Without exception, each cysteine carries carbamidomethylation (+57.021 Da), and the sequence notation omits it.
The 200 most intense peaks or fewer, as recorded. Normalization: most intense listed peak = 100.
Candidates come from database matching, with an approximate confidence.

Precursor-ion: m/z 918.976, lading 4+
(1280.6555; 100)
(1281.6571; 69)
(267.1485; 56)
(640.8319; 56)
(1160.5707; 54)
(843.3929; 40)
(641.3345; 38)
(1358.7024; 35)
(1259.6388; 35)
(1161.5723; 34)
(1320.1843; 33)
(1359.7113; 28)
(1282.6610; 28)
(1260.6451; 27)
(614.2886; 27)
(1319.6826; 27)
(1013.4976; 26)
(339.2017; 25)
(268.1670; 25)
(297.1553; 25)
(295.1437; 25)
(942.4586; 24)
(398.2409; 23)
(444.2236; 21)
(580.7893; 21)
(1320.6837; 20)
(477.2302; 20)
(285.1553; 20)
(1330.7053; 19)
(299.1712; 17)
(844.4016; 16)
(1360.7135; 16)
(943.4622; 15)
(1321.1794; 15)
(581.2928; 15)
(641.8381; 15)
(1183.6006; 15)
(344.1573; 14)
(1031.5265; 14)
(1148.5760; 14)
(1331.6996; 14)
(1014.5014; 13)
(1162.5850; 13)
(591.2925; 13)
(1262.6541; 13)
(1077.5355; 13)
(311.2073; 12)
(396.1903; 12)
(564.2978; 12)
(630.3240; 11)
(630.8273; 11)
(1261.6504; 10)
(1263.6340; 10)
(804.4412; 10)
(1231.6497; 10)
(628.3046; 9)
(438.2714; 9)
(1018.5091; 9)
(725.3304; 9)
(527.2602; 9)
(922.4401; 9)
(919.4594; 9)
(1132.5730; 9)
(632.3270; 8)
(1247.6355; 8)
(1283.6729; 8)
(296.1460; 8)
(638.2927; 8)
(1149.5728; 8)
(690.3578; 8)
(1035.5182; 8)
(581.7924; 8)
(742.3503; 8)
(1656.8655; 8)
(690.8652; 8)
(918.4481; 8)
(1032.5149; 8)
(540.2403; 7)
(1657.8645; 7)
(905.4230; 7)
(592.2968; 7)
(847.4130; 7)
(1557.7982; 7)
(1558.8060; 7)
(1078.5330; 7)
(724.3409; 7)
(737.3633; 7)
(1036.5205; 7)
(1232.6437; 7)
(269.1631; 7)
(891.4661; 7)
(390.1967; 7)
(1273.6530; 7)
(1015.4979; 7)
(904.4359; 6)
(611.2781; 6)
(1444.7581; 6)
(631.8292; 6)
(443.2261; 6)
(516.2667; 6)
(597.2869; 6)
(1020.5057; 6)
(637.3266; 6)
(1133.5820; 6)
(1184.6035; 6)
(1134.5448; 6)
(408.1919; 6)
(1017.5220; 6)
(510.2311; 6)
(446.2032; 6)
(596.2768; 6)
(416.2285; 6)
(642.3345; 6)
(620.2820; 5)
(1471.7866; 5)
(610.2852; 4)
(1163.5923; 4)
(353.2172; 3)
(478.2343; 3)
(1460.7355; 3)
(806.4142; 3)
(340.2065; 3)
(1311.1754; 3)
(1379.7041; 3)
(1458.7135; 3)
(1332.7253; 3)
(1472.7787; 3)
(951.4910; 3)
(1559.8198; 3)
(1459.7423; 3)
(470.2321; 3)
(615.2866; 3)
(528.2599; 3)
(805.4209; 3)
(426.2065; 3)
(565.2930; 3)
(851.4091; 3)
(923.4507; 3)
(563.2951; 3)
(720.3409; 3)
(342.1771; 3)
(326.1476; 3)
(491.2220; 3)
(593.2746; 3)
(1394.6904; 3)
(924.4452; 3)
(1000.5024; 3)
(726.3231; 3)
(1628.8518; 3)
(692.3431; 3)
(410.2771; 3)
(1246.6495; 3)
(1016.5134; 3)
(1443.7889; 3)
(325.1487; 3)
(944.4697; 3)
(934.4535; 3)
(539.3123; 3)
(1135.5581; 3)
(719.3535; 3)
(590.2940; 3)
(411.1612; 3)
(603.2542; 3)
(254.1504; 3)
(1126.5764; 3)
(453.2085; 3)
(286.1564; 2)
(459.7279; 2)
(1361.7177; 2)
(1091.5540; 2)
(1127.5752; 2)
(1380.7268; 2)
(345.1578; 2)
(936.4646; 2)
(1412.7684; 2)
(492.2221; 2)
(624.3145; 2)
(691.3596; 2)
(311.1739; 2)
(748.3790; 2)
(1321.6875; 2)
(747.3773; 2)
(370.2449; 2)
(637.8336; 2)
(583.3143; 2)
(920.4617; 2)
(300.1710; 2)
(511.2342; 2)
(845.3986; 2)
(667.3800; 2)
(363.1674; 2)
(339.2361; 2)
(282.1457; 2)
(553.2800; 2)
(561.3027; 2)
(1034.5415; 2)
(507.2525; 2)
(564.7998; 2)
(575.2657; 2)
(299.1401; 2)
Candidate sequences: {"FFTGGQVNAIPFYRPGEALEVVPGLAVTQHSGEGK": "99%"}
PTMs: none | Matched intensity: 57% | Cleavages seen: 21 of 34 | Neutral mass: 3671.875 Da
Explained peaks: internal VPG at 254.15 | a2 at 267.15 | internal PGL at 268.17 | internal GQV at 285.16 | internal GQV isotope at 286.16 | b2 at 295.14 | b2 isotope at 296.15 | internal NAI at 299.17 | internal PGLA at 339.20 | internal PGLA isotope at 340.21 | internal QVN at 342.18 | internal TGGQ at 344.16 | internal TGGQ isotope at 345.16 | internal VVPG at 353.22 | y7-NH3(2+) at 363.17 | y4 at 390.20 | b3 at 396.19 | internal VNAI at 398.24 | internal PFY at 408.19 | internal HSGE at 411.16 | internal PGLAV at 438.27 | b4 at 453.21 | y5 at 477.23 | y5 isotope at 478.23 | y10(2+) at 507.25 | b5 at 510.23 | b5 isotope at 511.23 | y6-H2O at 596.28 | internal PGEALE at 597.29 | y6 at 614.29 | y6 isotope at 615.29 | b6-H2O at 620.28 | y13-NH3(2+) at 632.33 | b6 at 638.29 | y13(2+) at 640.83 | y13(2+) isotope at 641.33 | y13(2+) 2nd isotope at 641.84 | y13(2+) 3rd isotope at 642.33 | y14(2+) at 690.36 | y14(2+) isotope at 690.87 | b7-H2O at 719.35 | b7-NH3 at 720.34 | y7-H2O at 724.34 | b7 at 737.36 | y7 at 742.35 | y8 at 843.39 | y8 isotope at 844.40 | y8 2nd isotope at 845.40 | b8 at 851.41 | b9-H2O at 904.44 | b9-NH3 at 905.42 | b9 at 922.44 | b9 isotope at 923.45 | y9 at 942.46 | y9 isotope at 943.46 | y9 2nd isotope at 944.47 | y10 at 1013.50 | y10 isotope at 1014.50 | y10 2nd isotope at 1015.50 | b10-H2O at 1017.52 | b10-NH3 at 1018.51 | b10 at 1035.52 | b10 isotope at 1036.52 | y11 at 1126.58 | y11 isotope at 1127.58 | b11 at 1132.57 | b11 isotope at 1133.58 | y12 at 1183.60 | y12 isotope at 1184.60 | y13-H2O at 1262.65 | y13-NH3 at 1263.63 | y13 at 1280.66 | y13 isotope at 1281.66 | y13 2nd isotope at 1282.66 | y13 3rd isotope at 1283.67 | y25-NH3(2+) at 1311.18 | y25(2+) at 1319.68 | y25(2+) isotope at 1320.18 | y25(2+) 2nd isotope at 1320.68 | y25(2+) 3rd isotope at 1321.18 | b25(2+) at 1330.71 | y28-H2O(2+) at 1459.74

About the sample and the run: Microbial communities from a methane-fed bioreactor using selenate as the electron acceptor were studied to link community members to methane oxidation and selenate reduction. Metagenomes from biological replicates served as the protein database for metaproteomic detection of expressed proteins. Sample conditions: organism: bioreactor microbial community (Methylocystis, Pseudoxanthomonas, Meiothermus); treatment: methane with selenate as electron acceptor. Protein digestion was performed with trypsin. Instrument: Q Exactive Plus; fragmentation: HCD.